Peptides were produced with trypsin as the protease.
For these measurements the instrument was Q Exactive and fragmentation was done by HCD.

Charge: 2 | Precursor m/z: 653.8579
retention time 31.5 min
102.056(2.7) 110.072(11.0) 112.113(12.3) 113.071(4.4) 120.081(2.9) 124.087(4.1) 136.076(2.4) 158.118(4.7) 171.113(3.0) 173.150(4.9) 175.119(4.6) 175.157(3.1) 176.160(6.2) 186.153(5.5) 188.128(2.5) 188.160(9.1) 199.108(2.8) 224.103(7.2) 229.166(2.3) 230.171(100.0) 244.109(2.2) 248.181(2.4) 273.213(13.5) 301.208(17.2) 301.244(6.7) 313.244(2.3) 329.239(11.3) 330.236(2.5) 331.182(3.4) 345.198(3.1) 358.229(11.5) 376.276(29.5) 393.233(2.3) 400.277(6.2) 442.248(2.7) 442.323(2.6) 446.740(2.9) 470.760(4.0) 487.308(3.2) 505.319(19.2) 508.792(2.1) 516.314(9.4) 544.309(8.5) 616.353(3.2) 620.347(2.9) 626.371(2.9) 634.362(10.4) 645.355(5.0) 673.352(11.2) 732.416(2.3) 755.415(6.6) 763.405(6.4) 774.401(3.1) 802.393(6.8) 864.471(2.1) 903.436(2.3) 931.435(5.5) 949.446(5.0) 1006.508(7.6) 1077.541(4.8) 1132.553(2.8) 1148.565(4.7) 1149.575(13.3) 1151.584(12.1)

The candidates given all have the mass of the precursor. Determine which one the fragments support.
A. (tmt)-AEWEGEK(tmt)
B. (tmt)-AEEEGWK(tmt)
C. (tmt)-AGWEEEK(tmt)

C = (tmt)-AGWEEEK(tmt). Matching b and y ions: 6 for A, 4 for B and 11 for C.

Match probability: 99%
Labelled peaks: 102.056 imm. E | 230.171 tag ion | 273.213 a1 | 301.208 b1 | 330.236 a2 | 358.229 b2 | 376.276 y1 | 487.308 y2-H2O | 505.319 y2 | 516.314 a3 | 544.309 b3 | 616.353 y3-H2O | 634.362 y3 | 645.355 a4 | 673.352 b4 | 763.405 y4 | 774.401 a5 | 802.393 b5 | 903.436 a6 | 931.435 b6 | 1006.508 y6